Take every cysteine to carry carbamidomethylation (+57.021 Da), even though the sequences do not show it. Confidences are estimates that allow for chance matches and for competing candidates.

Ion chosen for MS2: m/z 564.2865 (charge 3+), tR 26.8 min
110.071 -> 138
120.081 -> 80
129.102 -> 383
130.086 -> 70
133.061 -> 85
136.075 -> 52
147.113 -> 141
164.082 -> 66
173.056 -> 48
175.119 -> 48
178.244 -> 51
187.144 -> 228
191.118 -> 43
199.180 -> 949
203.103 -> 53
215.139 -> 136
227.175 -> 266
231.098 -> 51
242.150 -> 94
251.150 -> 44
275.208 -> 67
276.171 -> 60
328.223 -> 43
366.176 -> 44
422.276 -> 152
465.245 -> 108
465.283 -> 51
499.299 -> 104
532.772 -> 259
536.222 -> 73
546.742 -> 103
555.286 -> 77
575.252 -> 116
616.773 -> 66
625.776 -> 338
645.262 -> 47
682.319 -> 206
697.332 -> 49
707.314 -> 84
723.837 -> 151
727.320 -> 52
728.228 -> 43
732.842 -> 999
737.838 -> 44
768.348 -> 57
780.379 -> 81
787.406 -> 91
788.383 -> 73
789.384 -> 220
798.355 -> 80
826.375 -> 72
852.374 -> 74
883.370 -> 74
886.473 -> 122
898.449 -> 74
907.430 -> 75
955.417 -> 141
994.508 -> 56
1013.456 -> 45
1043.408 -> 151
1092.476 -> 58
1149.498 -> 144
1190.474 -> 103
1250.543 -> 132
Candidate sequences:
  IITLTGHEECDFKK (confident)
Mods: only the fixed ones | Formula: C74H119N19O24S | Mass error: -1.1 ppm | Intensity explained: 67% | Backbone bonds with an ion: 12 of 13 | Protein: CRISPR-associated endonuclease Cas9 (cas9, A0A2M8M9S1) | Protein's organism: Prevotella intermedia | Observed mass: 1689.838 Da | Order not shown by the fragments: C10-D11
Fragment annotation: {"y12 2+": 732.842, "a2": 199.180, "y1-H2O": 129.102, "y10 2+": 625.776, "b2": 227.175, "int(IT-CO)": 187.144, "y13 2+": 789.384, "y11 2+": 682.319, "y3": 422.276, "y12-H2O 2+": 723.837, "y9": 1149.498, "y7": 955.417, "y1": 147.113, "imm. H": 110.071, "int(IT)": 215.139, "y10": 1250.543, "y9 2+": 575.252, "y8 2+": 546.742, "y13-H2O 2+": 780.379, "imm. F": 120.081, "y6": 826.375, "y1-NH3": 130.086, "y2": 275.208, "y10-H2O 2+": 616.773, "int(FK)": 276.171, "y8": 1092.476, "y5": 697.332, "b3": 328.223}

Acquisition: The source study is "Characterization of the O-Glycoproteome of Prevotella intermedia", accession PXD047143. The sample was obtained from Prevotella intermedia ATCC 25611 = DSM 20706. Sample conditions: strain: ATCC 25611. Digested with trypsin. Measured on Orbitrap Fusion Lumos (HCD).